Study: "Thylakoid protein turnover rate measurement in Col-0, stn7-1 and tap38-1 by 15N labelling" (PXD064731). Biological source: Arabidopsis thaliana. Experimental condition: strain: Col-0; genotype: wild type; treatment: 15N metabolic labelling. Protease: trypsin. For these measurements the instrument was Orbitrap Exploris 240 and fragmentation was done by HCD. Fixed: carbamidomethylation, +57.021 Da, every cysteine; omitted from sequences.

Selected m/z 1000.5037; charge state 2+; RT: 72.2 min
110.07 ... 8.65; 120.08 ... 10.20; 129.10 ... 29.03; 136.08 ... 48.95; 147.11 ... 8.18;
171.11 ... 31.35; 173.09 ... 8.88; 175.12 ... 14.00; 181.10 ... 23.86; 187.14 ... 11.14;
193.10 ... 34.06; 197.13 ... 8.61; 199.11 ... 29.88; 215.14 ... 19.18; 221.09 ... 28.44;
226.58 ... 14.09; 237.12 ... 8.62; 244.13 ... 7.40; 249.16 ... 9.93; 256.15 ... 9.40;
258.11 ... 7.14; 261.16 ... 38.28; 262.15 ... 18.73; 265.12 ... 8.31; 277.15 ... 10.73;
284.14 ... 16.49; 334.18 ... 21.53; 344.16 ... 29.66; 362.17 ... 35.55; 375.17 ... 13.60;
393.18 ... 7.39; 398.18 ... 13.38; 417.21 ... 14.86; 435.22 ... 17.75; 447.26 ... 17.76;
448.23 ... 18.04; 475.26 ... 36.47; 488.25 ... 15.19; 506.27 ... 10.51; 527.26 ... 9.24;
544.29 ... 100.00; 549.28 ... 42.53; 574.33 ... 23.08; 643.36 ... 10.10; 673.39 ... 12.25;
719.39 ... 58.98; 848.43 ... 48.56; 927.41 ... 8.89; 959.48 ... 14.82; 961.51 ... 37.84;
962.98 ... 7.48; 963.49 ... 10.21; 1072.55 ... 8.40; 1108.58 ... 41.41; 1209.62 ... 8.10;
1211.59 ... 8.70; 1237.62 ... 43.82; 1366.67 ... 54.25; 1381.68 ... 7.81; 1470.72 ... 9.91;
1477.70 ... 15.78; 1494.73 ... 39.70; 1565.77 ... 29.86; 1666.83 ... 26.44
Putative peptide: GYITAQEEFLEGITWSR
Confidence: 90%
Molecular formula: C91H134N22O29 | Theoretical neutral mass: 1998.9687 Da | Measured neutral mass: 1998.993 Da | Order taken from the database: G1-Y2, G12-I13
Fragment ions: 120.08 is immonium F | 136.08 is immonium Y | 171.11 is int GI | 173.09 is int TA | 175.12 is y1 | 187.14 is int IT-CO | 193.10 is a2 | 197.13 is int IT-H2O | 215.14 is int IT | 221.09 is b2 | 249.16 is int YI-CO | 258.11 is int QE | 262.15 is y2 | 277.15 is int YI | 334.18 is b3 | 375.17 is int TWS | 417.21 is b4-H2O | 435.22 is b4 | 448.23 is y3 | 488.25 is b5-H2O | 506.27 is b5 | 549.28 is y4 | 719.39 is y6 | 848.43 is y7 | 961.51 is y8 | 962.98 is y16-H2O^2+ | 963.49 is y16-H2O^2+ M+1 | 1108.58 is y9 | 1237.62 is y10 | 1366.67 is y11 | 1477.70 is y12-NH3 | 1494.73 is y12 | 1565.77 is y13 | 1666.83 is y14